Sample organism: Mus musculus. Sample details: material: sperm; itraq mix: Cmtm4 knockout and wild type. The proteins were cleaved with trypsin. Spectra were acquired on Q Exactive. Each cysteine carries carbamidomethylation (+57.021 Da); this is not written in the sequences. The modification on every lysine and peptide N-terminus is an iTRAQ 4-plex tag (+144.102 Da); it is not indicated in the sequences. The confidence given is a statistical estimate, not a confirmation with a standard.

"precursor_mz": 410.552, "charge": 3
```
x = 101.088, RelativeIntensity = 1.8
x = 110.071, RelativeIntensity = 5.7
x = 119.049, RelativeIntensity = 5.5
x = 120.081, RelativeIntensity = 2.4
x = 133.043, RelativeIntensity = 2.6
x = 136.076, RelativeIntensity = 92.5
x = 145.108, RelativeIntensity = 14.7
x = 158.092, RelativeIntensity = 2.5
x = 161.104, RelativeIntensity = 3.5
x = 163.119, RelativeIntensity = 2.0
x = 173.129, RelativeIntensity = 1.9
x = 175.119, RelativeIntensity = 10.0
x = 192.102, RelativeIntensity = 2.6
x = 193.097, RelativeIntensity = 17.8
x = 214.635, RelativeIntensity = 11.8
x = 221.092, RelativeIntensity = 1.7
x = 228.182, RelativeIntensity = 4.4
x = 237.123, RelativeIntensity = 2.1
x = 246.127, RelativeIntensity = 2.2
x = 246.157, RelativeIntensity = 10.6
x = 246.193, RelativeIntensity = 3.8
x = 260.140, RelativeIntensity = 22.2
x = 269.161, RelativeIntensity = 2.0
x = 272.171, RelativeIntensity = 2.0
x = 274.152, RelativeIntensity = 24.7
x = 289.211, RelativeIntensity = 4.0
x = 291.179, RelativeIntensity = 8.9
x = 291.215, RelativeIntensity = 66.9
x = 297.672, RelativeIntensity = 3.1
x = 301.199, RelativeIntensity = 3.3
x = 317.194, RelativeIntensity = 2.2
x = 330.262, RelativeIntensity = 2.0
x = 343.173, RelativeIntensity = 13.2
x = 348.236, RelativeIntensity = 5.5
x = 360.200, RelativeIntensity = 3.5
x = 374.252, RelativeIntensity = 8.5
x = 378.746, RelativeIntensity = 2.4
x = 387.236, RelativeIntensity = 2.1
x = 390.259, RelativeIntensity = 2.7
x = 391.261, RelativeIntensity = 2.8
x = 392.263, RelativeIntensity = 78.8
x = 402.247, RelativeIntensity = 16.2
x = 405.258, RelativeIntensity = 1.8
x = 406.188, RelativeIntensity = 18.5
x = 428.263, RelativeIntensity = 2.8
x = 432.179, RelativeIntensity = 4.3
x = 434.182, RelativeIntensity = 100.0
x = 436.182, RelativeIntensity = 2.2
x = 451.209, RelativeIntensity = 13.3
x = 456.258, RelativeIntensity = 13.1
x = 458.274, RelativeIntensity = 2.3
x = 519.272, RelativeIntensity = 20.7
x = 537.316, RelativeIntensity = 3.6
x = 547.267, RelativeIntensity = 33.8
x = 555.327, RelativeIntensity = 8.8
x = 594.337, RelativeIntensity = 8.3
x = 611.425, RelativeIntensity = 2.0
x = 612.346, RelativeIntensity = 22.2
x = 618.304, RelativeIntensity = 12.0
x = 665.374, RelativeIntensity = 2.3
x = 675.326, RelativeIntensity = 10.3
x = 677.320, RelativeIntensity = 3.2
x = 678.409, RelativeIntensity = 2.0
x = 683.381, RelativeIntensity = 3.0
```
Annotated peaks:
y1 +K	291.215
y2 +T	392.263
y3 +Y	555.327
y4 +G	612.346
y5 +A	683.381
b1 +E	274.152
b2 +C	434.182
b3 +I	547.267
b4 +A	618.304
b5 +G	675.326
y2-H2O	374.252
y3-H2O	537.316
y3-H2O 2+	269.161
y4-H2O	594.337
y4-H2O 2+	297.672
y5-H2O	665.374
a1	246.157
a2	406.188
a3	519.272
GY-CO internal	193.097
GY internal	221.092
C(cam) immonium	133.043
Y immonium	136.076
tag ion	145.108
Sequence: ECIAGYTK
Chance of being right: 99%
Mods: only the fixed ones; Molecular formula: C48[13C]6H88N12[15N]2O16S; Explained intensity: 74%; Bonds covered: 7 of 7; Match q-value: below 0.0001; Protein match: Protein disulfide isomerase Creld2 (Creld2, Q9CYA0); Organism: Mus musculus; Precursor neutral mass: 1228.634 Da; Stretches of unproven order: none